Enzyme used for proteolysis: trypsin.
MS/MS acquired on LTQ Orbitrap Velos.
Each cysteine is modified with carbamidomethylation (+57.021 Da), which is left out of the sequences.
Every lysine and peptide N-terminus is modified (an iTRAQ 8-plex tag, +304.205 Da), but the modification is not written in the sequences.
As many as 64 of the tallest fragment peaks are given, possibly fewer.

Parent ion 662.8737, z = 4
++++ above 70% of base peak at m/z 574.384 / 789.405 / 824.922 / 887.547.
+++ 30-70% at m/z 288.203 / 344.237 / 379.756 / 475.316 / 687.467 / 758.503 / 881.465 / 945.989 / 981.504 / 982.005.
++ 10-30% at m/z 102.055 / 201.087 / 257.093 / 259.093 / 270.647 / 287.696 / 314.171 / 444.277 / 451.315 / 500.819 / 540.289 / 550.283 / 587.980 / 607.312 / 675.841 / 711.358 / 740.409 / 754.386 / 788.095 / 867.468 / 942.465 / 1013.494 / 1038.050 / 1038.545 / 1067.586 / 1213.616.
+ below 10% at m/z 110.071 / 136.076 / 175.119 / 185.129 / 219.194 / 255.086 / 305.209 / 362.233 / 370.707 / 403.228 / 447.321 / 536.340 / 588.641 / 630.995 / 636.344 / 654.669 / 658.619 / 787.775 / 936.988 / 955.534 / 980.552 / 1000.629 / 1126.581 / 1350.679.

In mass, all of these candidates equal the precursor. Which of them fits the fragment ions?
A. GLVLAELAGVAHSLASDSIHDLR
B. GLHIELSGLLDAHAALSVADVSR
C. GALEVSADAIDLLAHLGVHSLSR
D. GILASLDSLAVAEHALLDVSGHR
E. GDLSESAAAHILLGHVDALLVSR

A = GLVLAELAGVAHSLASDSIHDLR. Tally of matched b and y ions: 33 for A, 3 for B, 2 for C, 3 for D and 2 for E.

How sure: 99%
Ion assignments:
175.119 y1
288.203 y2
403.228 y3
540.289 y4
270.647 y4 2+
740.409 y6
370.707 y6 2+
942.465 y8
1013.494 y9
1126.581 y10
1213.616 y11
607.312 y11 2+
1350.679 y12
675.841 y12 2+
711.358 y13 2+
789.405 y15 2+
824.922 y16 2+
550.283 y16 3+
881.465 y17 2+
587.980 y17 3+
945.989 y18 2+
630.995 y18 3+
981.504 y19 2+
654.669 y19 3+
1038.050 y20 2+
362.233 b1
475.316 b2
574.384 b3
687.467 b4
758.503 b5
887.547 b6
1000.629 b7
787.775 b21 3+
636.344 y5-NH3
936.988 y18-H2O 2+
447.321 a2
658.619 p-NH3 4+
185.129 LA internal
201.087 AE internal
314.171 LAE internal
102.055 immonium E
110.071 immonium H
982.005 y19 2+ iso1
1038.545 y20 2+ iso1